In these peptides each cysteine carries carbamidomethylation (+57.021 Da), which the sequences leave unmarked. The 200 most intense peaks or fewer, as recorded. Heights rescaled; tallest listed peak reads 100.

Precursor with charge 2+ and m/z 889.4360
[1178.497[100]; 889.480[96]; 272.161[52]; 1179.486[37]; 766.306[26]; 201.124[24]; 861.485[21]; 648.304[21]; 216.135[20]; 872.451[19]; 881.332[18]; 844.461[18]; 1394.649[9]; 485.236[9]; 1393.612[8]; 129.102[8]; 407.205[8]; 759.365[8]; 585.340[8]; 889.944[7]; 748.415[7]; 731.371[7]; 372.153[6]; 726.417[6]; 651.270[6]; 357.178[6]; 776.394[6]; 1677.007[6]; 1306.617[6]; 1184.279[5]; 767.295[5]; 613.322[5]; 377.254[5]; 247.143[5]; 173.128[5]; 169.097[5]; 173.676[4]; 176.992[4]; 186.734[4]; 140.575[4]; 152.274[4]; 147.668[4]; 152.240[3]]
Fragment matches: {"407.205": "y3 +MTR", "651.270": "y5 +ED", "766.306": "y6 +D", "881.332": "y7 +N(deam)", "1178.497": "y10 +PTV", "1306.617": "y11 +K", "1393.612": "y12 +S", "201.124": "b2 +SL", "272.161": "b3 +A", "173.128": "a2", "216.135": "internal SK"}
ID: SLAISKPTVN(deam)DEDMTR (99%)
Elemental formula: C73H124N20O29S; Precursor error: +0.6 ppm; Matched intensity: 43%; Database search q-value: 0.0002; Protein match: vesicle-fusing ATPase (LOC113496395, A0A7E5VSR8); Protein positions: 413-428; Organism: Trichoplusia ni; Precursor neutral mass: 1776.857 Da; Stretches of unproven order: S1-L2, P7-V9, E12-D13, M14-R16

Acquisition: Species in the dataset: Spodoptera frugiperda and Trichoplusia ni. Conditions of this sample: strain: High Five; material: cells; extract: tryptic peptides, high pH reversed-phase prefractionated; method: MaxQuant Andromeda peak list, HCD FTMS. Digestion enzyme: trypsin. These are deconvoluted peaks, so an ion of higher charge, the precursor included, can appear at its 1+ m/z.